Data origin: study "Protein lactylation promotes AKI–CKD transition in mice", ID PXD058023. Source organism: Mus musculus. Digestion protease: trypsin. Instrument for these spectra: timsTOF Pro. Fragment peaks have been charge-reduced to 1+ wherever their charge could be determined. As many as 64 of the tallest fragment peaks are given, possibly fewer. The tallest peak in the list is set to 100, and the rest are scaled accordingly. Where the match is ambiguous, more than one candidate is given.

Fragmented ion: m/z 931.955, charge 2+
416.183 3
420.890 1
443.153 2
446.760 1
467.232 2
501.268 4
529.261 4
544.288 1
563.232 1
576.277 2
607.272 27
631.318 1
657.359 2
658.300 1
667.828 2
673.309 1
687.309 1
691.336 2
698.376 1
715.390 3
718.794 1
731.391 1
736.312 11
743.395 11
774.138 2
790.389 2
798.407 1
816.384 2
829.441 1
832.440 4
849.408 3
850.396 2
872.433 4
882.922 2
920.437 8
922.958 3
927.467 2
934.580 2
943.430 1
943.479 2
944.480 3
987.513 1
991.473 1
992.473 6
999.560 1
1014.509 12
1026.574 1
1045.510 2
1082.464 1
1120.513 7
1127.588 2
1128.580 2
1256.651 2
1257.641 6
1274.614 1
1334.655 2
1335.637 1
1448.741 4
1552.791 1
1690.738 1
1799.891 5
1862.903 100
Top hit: TGQELK[+86.0368]EAALEPSM[+15.9949]EK, 0.90
Elemental formula: C78H131N19O31S; Intensity explained: 72%; Backbone bonds with an ion: 8 of 15; Protein match: Growth hormone-inducible transmembrane protein (Ghitm, Q91VC9); Residues: 59-74; Taxon: Mus musculus; Observed mass: 1861.895 Da
Ions assigned: b4 416.183, a5 501.268, b5 529.261, y5 607.272, y11^2+ 667.828, y6 736.312, b6 743.395, y7 849.408, b15-NH3^2+ 850.396, b7 872.433, y8 920.437, parent-H2O^2+ 922.958, b8 943.479, y9 991.473, b9 1014.509, y10 1120.513, b10 1127.588, b11 1256.651, y11 1334.655, parent 1862.903